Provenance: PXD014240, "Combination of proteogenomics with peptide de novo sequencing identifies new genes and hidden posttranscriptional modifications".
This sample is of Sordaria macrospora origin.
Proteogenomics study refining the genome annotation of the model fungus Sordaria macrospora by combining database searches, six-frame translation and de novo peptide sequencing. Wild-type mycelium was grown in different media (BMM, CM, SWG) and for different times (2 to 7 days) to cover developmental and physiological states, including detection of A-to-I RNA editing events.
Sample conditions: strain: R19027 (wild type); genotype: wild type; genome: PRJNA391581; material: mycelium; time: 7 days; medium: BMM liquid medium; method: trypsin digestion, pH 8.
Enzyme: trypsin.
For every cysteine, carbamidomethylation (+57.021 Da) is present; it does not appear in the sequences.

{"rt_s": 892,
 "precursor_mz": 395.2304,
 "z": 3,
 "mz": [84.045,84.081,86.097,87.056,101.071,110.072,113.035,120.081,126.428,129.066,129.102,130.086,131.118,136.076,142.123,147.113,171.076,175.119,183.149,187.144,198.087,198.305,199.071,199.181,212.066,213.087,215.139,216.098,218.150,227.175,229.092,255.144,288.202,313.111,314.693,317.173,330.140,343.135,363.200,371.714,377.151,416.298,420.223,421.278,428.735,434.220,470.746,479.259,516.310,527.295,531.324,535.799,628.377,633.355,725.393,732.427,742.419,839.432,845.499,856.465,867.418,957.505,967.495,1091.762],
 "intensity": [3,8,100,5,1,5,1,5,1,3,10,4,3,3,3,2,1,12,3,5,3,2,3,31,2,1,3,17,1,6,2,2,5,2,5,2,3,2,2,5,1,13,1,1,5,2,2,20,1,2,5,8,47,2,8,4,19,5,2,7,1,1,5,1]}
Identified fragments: Imm-K-17 (84.081), Imm-L/I (86.097), Imm-N (87.056), y1 (175.119), internal-LT-28 (187.144), internal-TN-18 (198.087), a2 (199.181), internal-PD (213.087), internal-LT (215.139), internal-TN (216.098), b2 (227.175), internal-NN (229.092), y2 (288.202), y5^2 (314.693), internal-TNN (330.140), y6-17^2 (363.200), y6^2 (371.714), y3 (416.298), y7-17^2 (420.223), y7^2 (428.735), y8-17^2 (470.746), y8^2 (479.259), y4 (531.324), y9^2 (535.799), y5 (628.377), y6-17 (725.393), y6 (742.419), y7-17 (839.432), y7 (856.465), y8 (957.505)
Putative peptide: LLTNNPDKIR (99%)
Modified residues: none; Theoretical neutral mass: 1182.6721 Da; Precursor mass error: -2.3 ppm; Cleavages seen: 9 of 9; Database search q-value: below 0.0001; Protein match: GTP cyclohydrolase II (SMACR_06905, A0A8S8ZVW8); Protein's organism: Sordaria macrospora; Precursor neutral mass: 1182.669 Da